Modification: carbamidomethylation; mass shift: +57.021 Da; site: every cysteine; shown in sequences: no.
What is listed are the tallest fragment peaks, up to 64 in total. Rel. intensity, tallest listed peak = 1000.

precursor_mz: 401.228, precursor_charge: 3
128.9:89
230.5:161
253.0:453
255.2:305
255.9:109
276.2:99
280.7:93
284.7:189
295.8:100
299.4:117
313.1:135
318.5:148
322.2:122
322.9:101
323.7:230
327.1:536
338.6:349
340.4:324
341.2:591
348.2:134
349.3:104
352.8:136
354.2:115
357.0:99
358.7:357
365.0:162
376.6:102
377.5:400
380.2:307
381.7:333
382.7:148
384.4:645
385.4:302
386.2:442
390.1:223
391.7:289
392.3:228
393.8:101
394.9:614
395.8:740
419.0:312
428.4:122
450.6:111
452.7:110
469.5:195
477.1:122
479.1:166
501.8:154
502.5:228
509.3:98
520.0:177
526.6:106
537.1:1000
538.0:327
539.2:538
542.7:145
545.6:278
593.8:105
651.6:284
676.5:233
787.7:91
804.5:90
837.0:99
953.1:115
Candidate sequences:
  KAVVQHYQTK - confident, 99%
Chemical formula: C54H88N16O15; Theoretical neutral mass: 1200.6615 Da; Share of listed intensity explained: 21%; Cleavages seen: 6 of 9; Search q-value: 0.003; Source protein: alanine transaminase (alaA, A0A1F2PNF0); Position in protein: 79-88; Precursor neutral mass: 1200.662 Da
Assigned peaks:
539.2,y4+
676.5,y5+
338.6,y5++
804.5,y6+
452.7,y7++
501.8,y8++
537.1,y9++
358.7,y9+++
299.4,b3+
380.2,b4-H2O+

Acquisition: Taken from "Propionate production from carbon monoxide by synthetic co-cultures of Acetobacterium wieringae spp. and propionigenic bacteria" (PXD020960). Organisms in this study: Acetobacterium wieringae and Anaerotignum neopropionicum DSM 3847. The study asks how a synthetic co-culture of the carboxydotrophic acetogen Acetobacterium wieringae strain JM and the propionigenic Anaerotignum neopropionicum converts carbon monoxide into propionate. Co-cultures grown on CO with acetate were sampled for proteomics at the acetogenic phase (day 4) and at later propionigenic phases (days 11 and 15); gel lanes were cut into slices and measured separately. Recorded for this sample: strain: Acetobacterium wieringae strain JM + Anaerotignum neopropionicum DSM 3847; material: cell pellet; treatment: carbon monoxide with 20 mM acetate; medium: basal medium with 1 mM formate, 0.1 g/L yeast extract, 20 mM acetate, CO/N2/CO2 (50:30:20) headspace; time: day 15; extract: SDS lysate, in-gel trypsin digest; fraction: gel slice 2. The protease used was trypsin. Instrument = LTQ Orbitrap; fragmentation = CID. Fragments were measured at unit resolution, so match them within 0.5 m/z.